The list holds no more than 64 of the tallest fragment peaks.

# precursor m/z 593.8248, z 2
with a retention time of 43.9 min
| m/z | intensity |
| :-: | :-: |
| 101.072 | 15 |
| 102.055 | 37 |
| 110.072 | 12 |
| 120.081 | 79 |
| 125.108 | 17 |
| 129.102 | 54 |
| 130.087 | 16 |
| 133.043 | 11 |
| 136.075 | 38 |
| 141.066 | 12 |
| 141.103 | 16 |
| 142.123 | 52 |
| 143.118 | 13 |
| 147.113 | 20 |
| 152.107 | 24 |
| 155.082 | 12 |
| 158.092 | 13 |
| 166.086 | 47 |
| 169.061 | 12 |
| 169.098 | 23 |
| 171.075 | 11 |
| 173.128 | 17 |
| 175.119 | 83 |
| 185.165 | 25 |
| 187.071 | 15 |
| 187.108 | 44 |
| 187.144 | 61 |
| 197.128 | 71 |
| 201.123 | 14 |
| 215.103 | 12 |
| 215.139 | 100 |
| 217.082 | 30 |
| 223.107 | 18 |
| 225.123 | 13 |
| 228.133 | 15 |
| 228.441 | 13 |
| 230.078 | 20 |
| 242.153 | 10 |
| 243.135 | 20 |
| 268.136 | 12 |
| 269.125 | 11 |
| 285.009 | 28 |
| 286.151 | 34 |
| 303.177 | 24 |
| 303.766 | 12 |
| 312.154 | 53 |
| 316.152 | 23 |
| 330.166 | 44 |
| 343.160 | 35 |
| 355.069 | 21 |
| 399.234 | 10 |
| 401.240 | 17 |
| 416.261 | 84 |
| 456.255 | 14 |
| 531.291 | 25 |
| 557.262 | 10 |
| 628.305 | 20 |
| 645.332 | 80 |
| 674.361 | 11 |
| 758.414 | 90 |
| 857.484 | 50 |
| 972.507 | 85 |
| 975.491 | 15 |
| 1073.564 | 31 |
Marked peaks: 175.119 y1 +R, 303.177 y2 +Q, 416.261 y3 +I, 531.291 y4 +D, 645.332 y5 +N, 758.414 y6 +I, 857.484 y7 +V, 972.507 y8 +D, 1073.564 y9 +T, 215.139 b2 +LT, 330.166 b3 +D, 158.092 y1-NH3, 286.151 y2-NH3, 399.234 y3-NH3, 628.305 y5-NH3, 197.128 b2-H2O, 312.154 b3-H2O, 187.144 a2, 187.108 internal DV-CO, 215.103 internal DV, 217.082 internal TD, 228.133 internal IN, 230.078 internal ND, 316.152 internal TDV, 343.160 internal IND, 101.072 immonium Q
Ranking: {"LTDVINDIQR": 0.99}
Modifications: none
Calculated mass: 1185.6354 Da
Intensity explained: 59%
Protein match: Enoyl-CoA hydratase domain-containing protein 3, mitochondrial (Dmel\CG6984, Q7K1C3)
Species: Drosophila melanogaster

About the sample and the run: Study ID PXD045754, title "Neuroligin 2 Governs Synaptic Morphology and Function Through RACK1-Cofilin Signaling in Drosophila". Sampled organism(s): Drosophila melanogaster. The study asks how Drosophila Neuroligin 2 (DNlg2) controls F-actin assembly at the neuromuscular junction. Mass spectrometry was used to find DNlg2-interacting proteins. One experiment used GFP-Trap pull-down of EGFP-tagged DNlg2 against a GFP-only control. The other used GST pull-downs of the extracellular and intracellular DNlg2 fragments incubated with adult fly head lysate. Recorded for this sample: extract: affinity pull-down. Peptides were produced with trypsin as the protease. Instrument and fragmentation method: Q Exactive, HCD.